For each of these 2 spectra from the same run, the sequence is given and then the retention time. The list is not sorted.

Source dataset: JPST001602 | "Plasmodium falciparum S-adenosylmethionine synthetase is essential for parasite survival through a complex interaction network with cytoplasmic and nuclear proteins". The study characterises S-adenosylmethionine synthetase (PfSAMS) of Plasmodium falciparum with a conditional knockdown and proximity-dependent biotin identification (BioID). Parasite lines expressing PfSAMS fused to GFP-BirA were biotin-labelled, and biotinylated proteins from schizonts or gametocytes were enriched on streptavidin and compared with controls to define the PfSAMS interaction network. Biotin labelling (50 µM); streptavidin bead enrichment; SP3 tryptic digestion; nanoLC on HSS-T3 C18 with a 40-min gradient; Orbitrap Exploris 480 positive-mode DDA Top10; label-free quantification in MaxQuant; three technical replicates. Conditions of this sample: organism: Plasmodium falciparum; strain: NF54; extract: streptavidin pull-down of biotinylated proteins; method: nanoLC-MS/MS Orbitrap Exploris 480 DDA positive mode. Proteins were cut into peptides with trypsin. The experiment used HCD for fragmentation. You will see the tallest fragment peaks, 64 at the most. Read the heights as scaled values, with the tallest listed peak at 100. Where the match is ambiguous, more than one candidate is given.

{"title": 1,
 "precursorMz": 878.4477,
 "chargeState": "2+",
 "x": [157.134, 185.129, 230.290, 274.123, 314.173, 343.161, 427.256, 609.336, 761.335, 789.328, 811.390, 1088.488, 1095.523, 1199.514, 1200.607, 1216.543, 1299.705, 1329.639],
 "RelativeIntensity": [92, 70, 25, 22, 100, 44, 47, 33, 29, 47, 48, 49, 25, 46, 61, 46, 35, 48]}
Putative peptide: AIEILQNYSDSFEVK (confidence 0.99)
Ion assignments: 157.134 a2, 185.129 b2, 314.173 b3, 427.256 b4, 609.336 y5, 811.390 y7, 1088.488 y9, 1199.514 y10-NH3, 1216.543 y10, 1329.639 y11
RT (min): 34.9

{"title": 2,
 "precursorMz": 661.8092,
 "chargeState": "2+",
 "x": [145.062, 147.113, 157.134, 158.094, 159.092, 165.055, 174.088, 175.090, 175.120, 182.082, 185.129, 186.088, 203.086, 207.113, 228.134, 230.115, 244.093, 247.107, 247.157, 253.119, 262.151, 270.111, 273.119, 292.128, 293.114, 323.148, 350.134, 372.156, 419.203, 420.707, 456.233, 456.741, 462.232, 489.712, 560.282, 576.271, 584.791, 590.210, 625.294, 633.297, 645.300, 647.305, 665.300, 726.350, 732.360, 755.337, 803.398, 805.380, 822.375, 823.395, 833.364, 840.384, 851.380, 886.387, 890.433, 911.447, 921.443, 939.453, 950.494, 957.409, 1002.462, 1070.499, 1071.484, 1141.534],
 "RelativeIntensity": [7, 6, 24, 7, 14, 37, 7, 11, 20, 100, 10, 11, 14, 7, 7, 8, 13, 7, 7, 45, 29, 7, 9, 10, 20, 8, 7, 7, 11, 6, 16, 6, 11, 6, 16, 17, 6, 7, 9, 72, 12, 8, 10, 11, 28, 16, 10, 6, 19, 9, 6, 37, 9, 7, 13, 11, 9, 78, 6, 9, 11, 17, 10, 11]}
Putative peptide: ALDTSHTNVMAY (confidence 0.99)
Ion assignments: 157.134 a2, 182.082 y1, 185.129 b2, 253.119 y2, 625.294 b6, 726.350 b7, 822.375 b8-H2O, 840.384 b8, 921.443 b9-H2O, 939.453 b9, 1070.499 b10, 1141.534 b11
RT (min): 24.8